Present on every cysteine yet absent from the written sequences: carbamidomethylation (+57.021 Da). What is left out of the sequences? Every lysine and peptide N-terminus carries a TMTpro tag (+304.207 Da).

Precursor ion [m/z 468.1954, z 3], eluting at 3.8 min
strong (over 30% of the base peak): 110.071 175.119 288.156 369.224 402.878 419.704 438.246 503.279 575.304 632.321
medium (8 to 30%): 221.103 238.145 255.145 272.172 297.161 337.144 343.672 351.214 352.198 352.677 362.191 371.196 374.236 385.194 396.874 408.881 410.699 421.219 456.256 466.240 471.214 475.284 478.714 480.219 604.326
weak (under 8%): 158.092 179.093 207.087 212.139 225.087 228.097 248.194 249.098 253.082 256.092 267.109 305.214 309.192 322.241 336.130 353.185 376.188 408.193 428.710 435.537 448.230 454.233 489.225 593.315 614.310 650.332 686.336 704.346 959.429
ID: S(+79.97)EEHS(+79.97)PPR
Est. probability: 0.99
Formula: C46[13C]7H86N14[15N]2O24P2; Precursor mass error: -0.6 ppm; Explained intensity: 54%; Bonds covered: 4 of 7; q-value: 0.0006; Organism: Homo sapiens; Neutral mass: 1401.564 Da; Stretches of unproven order: S1-E3, H4-S5
Matched peaks: Imm-H at 110.071, y1-17 at 158.092, y1 at 175.119, int EH-18 at 249.098, y2-17 at 255.145, int EH at 267.109, y2 at 272.172, y5-98^2 at 288.156, cleaved tag at 305.214, y5^2 at 337.144, y3-18 at 351.214, y3-17 at 352.198, y6-98^2 at 352.677, y3 at 369.224, b4-98^2 at 385.194, prec-98^3 at 435.537, y4-98 at 438.246, b2-98 at 503.279, y5-98 at 575.304, b3-98 at 632.321, y6-98 at 704.346

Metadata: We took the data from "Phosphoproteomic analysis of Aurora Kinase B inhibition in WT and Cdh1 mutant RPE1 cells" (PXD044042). The sample is from Homo sapiens. Cleavage enzyme: trypsin. Mass spectrometer: Orbitrap Eclipse. Fragmentation method: HCD.